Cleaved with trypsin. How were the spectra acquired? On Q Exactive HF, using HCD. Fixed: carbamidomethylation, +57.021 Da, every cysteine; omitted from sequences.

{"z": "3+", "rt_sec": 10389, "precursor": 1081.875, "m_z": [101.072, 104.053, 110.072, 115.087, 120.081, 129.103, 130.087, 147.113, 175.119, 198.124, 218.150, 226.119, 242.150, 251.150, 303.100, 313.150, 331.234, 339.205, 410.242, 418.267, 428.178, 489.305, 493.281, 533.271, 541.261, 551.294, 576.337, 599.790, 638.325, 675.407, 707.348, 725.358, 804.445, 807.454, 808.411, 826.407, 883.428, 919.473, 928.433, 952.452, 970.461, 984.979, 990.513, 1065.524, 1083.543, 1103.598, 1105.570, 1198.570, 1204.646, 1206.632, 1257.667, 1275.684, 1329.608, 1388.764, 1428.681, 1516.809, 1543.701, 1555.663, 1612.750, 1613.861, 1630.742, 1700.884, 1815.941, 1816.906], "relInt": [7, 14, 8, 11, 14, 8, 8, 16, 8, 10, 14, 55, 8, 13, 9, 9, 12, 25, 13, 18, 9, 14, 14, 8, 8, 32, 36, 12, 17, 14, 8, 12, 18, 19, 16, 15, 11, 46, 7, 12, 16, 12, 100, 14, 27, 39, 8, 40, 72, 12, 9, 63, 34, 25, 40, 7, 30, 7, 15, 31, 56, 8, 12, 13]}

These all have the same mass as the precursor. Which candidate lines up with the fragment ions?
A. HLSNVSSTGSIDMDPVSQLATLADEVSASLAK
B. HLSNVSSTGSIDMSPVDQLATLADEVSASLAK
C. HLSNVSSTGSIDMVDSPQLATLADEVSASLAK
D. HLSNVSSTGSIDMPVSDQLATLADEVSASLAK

C fits best. Count of matched b and y ions: 28 for A, 29 for B, 33 for C and 29 for D.

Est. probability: 0.99
Peak identities: 101.072: imm. Q, 104.053: imm. M, 110.072: imm. H, 129.103: y1-H2O, 130.087: y1-NH3, 147.113: y1, 198.124: internal-PQ-CO, 218.150: y2, 226.119: internal-PQ, 242.150: internal-QL, 251.150: b2, 313.150: internal-SPQ, 331.234: y3, 339.205: internal-PQL, 410.242: internal-PQLA, 418.267: y4, 428.178: internal-DSPQ, 489.305: y5, 533.271: b11-H2O(2+), 551.294: b5, 576.337: y6, 599.790: b12(2+), 638.325: b6, 675.407: y7, 707.348: b7-H2O, 725.358: b7, 804.445: y8, 826.407: b8, 883.428: b9, 919.473: y9, 928.433: b18(2+), 952.452: b10-H2O, 970.461: b10, 984.979: b19(2+), 990.513: y10, 1065.524: b11-H2O, 1083.543: b11, 1103.598: y11, 1198.570: b12, 1204.646: y12, 1257.667: y13-H2O, 1275.684: y13, 1329.608: b13, 1388.764: y14, 1428.681: b14, 1516.809: y15, 1543.701: b15, 1613.861: y16, 1630.742: b16, 1815.941: y18